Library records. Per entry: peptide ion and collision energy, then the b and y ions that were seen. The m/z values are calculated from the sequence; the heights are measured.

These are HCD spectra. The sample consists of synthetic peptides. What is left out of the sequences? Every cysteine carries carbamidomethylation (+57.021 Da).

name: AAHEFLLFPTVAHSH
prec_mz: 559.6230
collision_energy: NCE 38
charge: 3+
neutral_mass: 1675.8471
mzs: [156.0768,190.5875,226.1060,243.1088,275.6403,280.1404,335.1714,374.6905,380.1677,409.1830,448.2247,451.2048,550.2732,556.2514,651.3209,669.3355,748.3737,782.4196,895.4421,929.4880]
intensities: [44,1,3,46,2,30,1,37,40,49,2,35,26,80,38,100,41,38,2,5]
ion: ["y1","y3^2+","y4^2+","y2","y5^2+","b3","b6^2+","y7^2+","y3","b4","y8^2+","y4","y5","b5","y6","b6","y7","b7","y8","b8"]

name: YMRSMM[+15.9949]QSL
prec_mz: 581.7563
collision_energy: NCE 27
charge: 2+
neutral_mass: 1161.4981
mzs: [132.1019,219.1339,295.1111,408.6637,451.2122,472.6930,516.2090,538.2442,669.2847,816.3201,944.3787,999.4420,1031.4108]
intensities: [35,65,12,13,12,31,51,16,49,100,78,10,32]
ion: ["y1","y2","b2","b6^2+","b3","b7^2+","b8^2+","b4","b5","b6","b7","y8","b8"]

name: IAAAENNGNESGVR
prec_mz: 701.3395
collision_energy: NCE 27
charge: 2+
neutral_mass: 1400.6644
mzs: [175.1190,185.1284,256.1656,274.1874,327.2027,331.2088,416.6990,418.2408,456.2453,473.7205,538.2418,547.2834,570.2882,573.7603,609.2789,644.7974,661.3264,684.3311,718.3478,741.3526,832.3907,855.3955,946.4337,984.4381,1071.4701,1075.4763,1128.4916,1146.5134,1217.5505,1288.5876]
intensities: [21,75,80,5,27,19,1,35,16,7,12,16,9,24,61,29,17,21,68,1,51,1,100,4,1,84,2,53,45,9]
ion: ["y1","b2","b3","y2","b4","y3","y8^2+","y4","b5","y9^2+","y10^2+","y5","b6","y11^2+","y12^2+","y13^2+","y6","b7","y7","b8","y8","b9","y9","b10","b11","y10","b12","y11","y12","y13"]

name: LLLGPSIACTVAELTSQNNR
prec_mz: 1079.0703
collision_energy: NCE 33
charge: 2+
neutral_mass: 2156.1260
mzs: [175.1190,227.1754,618.2954,719.3431,832.4272,880.9334,961.4697,1026.5652,1032.5068,1131.5753,1232.6229,1392.6536,1463.6907,1760.8596,1817.8810]
intensities: [13,37,21,28,26,11,38,12,57,19,33,63,100,14,21]
ion: ["y1","b2","y5","y6","y7","y16^2+","y8","b10","y9","y10","y11","y12","y13","y16","y17"]

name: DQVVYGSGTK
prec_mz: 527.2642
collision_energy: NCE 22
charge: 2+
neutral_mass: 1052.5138
mzs: [147.1128,244.0928,248.1605,305.1819,343.1612,356.1872,392.2140,405.7214,442.2296,449.2354,469.7507,605.2930,612.2988,662.3144,711.3672,749.3464,806.3679,810.4356,907.4156]
intensities: [1,100,1,2,48,1,2,1,17,16,2,3,50,1,69,1,1,62,1]
ion: ["y1","b2","y2","y3","b3","y7^2+","y4","y8^2+","b4","y5","y9^2+","b5","y6","b6","y7","b7","b8","y8","b9"]

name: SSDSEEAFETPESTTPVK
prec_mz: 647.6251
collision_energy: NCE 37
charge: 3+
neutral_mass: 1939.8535
mzs: [147.1128,175.0713,246.1812,290.0983,343.2340,429.7320,444.2816,506.1729,632.3614,635.2155,706.2526,858.4567]
intensities: [60,58,19,24,100,23,13,14,15,16,16,23]
ion: ["y1","b2","y2","b3","y3","y8^2+","y4","b5","y6","b6","b7","y8"]

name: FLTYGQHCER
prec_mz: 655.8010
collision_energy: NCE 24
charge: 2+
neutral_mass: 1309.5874
mzs: [175.1190,261.1598,362.2074,464.1922,475.2009,525.7247,582.2667,601.2511,786.3312,949.3945,1050.4421]
intensities: [4,24,19,8,19,100,20,24,48,40,42]
ion: ["y1","b2","b3","y3","y7^2+","y8^2+","y9^2+","y4","y6","y7","y8"]

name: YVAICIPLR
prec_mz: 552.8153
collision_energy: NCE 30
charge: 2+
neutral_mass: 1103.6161
mzs: [175.1190,263.1390,288.2030,329.6889,334.1761,385.2558,386.2309,421.7495,447.2602,498.3398,607.2908,658.3705,771.4545,842.4917,941.5601]
intensities: [3,34,1,3,23,15,3,1,1,11,1,53,28,100,5]
ion: ["y1","b2","y2","y5^2+","b3","y3","y6^2+","y7^2+","b4","y4","b5","y5","y6","y7","y8"]

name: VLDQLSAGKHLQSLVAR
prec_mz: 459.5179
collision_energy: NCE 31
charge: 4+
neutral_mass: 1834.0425
mzs: [175.1190,213.1598,246.1561,328.1867,345.2245,393.9034,422.9141,456.2453,458.3085,462.2747,497.6157,503.2950,525.2905,526.3222,541.6373,545.3406,554.8329,579.3320,590.3515,633.8675,673.3992,689.3779,690.4095,745.9199,754.4388,786.4832,811.9523,923.5421]
intensities: [25,19,6,6,14,3,4,7,4,24,29,7,3,7,10,27,17,13,28,100,20,3,59,9,14,19,14,22]
ion: ["y1","b2","y2","b3","y3","y11^3+","y12^3+","b4","y4","y8^2+","b14^3+","y14^3+","b10^2+","y9^2+","y15^3+","y5","y10^2+","y16^3+","y11^2+","y12^2+","y6","b13^2+","y13^2+","b14^2+","y14^2+","y7","y15^2+","y8"]